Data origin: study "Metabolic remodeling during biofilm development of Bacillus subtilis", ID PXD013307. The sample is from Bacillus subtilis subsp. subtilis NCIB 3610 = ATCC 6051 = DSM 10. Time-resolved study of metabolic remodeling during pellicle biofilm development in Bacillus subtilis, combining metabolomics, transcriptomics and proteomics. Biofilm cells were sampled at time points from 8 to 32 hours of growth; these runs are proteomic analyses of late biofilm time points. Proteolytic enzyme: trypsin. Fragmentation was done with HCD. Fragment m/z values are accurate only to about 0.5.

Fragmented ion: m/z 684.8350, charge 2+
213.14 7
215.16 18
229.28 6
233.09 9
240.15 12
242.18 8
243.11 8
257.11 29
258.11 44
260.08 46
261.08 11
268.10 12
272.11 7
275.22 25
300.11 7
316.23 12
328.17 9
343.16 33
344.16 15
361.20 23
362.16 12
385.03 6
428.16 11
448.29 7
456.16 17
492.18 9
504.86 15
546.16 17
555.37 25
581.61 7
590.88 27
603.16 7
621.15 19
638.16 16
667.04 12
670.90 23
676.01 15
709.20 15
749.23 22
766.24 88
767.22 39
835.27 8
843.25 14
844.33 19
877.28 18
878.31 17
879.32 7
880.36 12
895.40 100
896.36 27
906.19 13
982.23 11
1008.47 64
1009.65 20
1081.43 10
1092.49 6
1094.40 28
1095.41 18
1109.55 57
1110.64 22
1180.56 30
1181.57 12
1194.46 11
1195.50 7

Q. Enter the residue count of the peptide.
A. The peptide is 12 residues long.

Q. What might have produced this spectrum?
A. GMATLEGYRDQK
ID confidence: firm

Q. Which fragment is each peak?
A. y2 (275.22); y5 (709.20); y6 (766.24); y7 (895.40); y7²⁺ (448.29); y8 (1008.47); y8²⁺ (504.86); y9 (1109.55); y9²⁺ (555.37); y10 (1180.56); y10²⁺ (590.88); b3 (260.08); b4 (361.20); b6 (603.16); b10 (1094.40); y2-H2O (257.11); y2-NH3 (258.11); y9-NH3 (1092.49); b4-H2O (343.16); b5-H2O (456.16); prec-H2O²⁺ (676.01); y6 13C (767.22); y7 13C (896.36); y8 13C (1009.65); b10 13C (1095.41); y9 13C (1110.64); y10 13C (1181.57)

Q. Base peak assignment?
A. m/z 895.40: y7, the last 7 residues (EGYRDQK), charge 1+.

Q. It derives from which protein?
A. Uncharacterized N-acetyltransferase YitI (yitI, O06744), residues 74 to 85.

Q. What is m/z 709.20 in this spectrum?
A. m/z 709.20: y5, the last 5 residues (YRDQK), charge 1+.